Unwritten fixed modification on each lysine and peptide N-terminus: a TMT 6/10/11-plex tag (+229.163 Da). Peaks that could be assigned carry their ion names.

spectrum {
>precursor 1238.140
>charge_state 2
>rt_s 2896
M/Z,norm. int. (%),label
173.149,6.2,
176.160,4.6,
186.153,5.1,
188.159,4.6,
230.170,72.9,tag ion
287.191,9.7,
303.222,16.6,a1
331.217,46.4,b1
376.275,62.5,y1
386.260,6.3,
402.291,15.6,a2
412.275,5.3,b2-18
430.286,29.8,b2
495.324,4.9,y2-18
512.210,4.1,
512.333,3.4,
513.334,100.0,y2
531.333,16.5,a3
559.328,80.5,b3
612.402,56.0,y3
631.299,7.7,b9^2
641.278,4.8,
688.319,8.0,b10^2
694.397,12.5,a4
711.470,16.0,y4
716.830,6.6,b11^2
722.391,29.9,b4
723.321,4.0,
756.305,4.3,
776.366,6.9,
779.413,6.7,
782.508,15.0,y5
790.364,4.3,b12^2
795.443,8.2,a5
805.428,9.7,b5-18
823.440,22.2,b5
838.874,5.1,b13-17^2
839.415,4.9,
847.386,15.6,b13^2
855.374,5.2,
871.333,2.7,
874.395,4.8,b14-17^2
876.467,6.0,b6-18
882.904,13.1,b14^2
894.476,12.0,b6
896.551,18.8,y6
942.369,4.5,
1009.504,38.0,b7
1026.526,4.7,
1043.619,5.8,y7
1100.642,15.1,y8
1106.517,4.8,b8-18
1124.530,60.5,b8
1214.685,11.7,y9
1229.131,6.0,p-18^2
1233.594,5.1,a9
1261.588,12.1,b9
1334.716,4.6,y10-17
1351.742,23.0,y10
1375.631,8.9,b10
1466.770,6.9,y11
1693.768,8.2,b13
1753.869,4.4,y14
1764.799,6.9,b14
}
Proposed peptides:
  TVEYTADDHNGFNAVVHK (99%)
Modified residues: only the fixed ones | Formula: C104[13C]8H169N27[15N]2O34 | Calculated mass: 2474.2596 Da | Intensity explained: 91% | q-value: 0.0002 | Organism: Drosophila melanogaster

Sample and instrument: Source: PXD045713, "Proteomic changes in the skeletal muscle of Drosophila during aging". The sample was prepared from Drosophila melanogaster. The proteins had been digested by trypsin. Spectra from Orbitrap Fusion, fragmentation method HCD.